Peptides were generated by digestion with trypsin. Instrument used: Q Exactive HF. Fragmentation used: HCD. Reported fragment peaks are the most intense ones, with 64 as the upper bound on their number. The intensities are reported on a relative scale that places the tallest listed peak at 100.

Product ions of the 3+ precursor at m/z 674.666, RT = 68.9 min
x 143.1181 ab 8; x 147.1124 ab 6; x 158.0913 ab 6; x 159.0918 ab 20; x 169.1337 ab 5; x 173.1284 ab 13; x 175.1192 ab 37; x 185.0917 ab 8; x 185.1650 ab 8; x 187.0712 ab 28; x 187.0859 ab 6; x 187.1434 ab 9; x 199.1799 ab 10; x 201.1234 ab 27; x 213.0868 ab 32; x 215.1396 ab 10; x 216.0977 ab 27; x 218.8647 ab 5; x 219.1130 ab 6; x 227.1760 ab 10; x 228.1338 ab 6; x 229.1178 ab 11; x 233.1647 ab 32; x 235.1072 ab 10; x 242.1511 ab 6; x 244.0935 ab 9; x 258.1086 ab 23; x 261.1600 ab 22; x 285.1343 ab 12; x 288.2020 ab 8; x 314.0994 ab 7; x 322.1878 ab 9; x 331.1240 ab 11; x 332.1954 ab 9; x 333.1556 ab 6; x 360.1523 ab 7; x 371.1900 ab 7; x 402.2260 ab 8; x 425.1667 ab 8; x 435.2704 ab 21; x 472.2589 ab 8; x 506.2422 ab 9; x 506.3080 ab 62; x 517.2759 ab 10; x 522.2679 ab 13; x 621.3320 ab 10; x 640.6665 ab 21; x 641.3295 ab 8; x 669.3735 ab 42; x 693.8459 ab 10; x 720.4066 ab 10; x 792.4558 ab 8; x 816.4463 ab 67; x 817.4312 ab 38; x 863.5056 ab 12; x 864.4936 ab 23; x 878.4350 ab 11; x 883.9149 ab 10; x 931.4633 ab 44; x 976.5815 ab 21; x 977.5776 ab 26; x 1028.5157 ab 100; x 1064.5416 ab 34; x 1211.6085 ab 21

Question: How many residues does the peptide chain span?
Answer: Residue count: 17.

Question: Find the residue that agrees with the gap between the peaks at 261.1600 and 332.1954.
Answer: The observed gap, 71.0354, agrees with the residue mass of alanine (A), 71.0371.

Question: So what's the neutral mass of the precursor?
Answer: Evaluating 3 × (m/z − 1.00728) gives 2020.976 Da.

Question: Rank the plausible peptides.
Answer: LFANAFSQDPDFYAFIR [99%]

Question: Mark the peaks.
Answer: 1028.5157: y8; 816.4463: y6; 506.3080: y4; 931.4633: y7; 669.3735: y5; 175.1192: y1; 213.0868: int DP; 233.1647: a2; 216.0977: int SQ; 261.1600: b2; 435.2704: y3; 331.1240: int SQD; 517.2759: b5; 235.1072: int FS; 244.0935: int QD; 332.1954: b3; 506.2422: y8-NH3++; 288.2020: y2; 185.0917: int DP-CO; 360.1523: int PDF; 333.1556: int FAN; 219.1130: int FA; 158.0913: y1-NH3

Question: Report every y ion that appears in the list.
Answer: y1, y2, y3, y4, y5, y6, y7 and y8.

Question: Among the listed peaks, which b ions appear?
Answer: b2, b3 and b5.

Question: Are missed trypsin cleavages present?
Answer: None.